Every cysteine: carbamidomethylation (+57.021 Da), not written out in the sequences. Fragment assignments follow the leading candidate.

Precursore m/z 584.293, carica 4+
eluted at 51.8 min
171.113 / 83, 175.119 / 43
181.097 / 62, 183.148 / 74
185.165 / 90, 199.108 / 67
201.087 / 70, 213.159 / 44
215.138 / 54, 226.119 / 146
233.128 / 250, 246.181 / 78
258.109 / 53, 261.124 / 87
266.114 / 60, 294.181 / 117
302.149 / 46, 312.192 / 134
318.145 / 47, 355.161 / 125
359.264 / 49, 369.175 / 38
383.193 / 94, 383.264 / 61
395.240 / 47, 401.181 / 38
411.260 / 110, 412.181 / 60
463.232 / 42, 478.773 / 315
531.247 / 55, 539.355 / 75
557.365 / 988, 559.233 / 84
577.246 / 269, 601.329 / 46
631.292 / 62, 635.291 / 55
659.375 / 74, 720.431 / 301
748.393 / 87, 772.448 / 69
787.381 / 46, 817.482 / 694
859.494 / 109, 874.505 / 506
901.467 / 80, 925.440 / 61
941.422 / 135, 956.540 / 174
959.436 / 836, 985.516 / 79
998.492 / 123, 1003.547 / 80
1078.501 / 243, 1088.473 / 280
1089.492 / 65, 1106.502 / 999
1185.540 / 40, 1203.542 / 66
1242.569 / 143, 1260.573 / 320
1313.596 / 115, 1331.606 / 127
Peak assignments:
- y2, 246.181
- y3, 359.264
- y5, 557.365
- y6, 720.431
- y7, 817.482
- y8, 874.505
- y9, 1003.547
- b6, 577.246
- b8, 787.381
- b10, 959.436
- b11, 1106.502
- b12, 1203.542
- b13, 1260.573
- b14, 1331.606
- y5-H2O, 539.355
- b6-H2O, 559.233
- b10-H2O, 941.422
- b12-H2O, 1185.540
- b13-H2O, 1242.569
- b14-H2O, 1313.596
- a11, 1078.501
- int. LG, 171.113
- int. TP-H2O, 181.097
- int. IV-CO, 185.165
- int. TP, 199.108
- int. AE, 201.087
- int. IV, 213.159
- int. TI, 215.138
- int. PGA, 226.119
- int. PY-CO, 233.128
- int. GAE, 258.109
- int. PY, 261.124
- int. TPL-H2O, 294.181
- int. FPG, 302.149
- int. TPL, 312.192
- int. GPY, 318.145
- int. PGAE, 355.161
- int. PLGD, 383.193
- int. PTIV, 411.260
- int. PGAEG, 412.181
Possible peptides:
* GGHSHTPLGDFPGAEGPYPTIVK, probability 99%
Formula: C106H156N28O32
Theoretical neutral mass: 2333.1440 Da
Bond coverage: 13 of 22
Protein match: 5'-nucleotidase (SMACR_07282, A0A8S8ZLE5)
Position in protein: 303-325
Observed mass: 2333.143 Da
Termini: one end was not made by the enzyme
Order taken from the database: G1-T6, P7-L8, G9-D10, P19-T20, V22-K23

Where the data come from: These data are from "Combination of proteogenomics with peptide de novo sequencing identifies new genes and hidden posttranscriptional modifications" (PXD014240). Taxon: Sordaria macrospora. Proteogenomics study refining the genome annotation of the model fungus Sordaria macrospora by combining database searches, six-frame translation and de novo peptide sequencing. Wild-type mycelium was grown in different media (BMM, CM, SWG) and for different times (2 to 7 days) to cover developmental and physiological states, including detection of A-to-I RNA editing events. Sample conditions: strain: R19027 (wild type); genotype: wild type; genome: PRJNA391581; material: mycelium; time: 7 days; medium: BMM liquid medium; method: trypsin digestion, pH 8. The protein sample was treated with trypsin for digestion.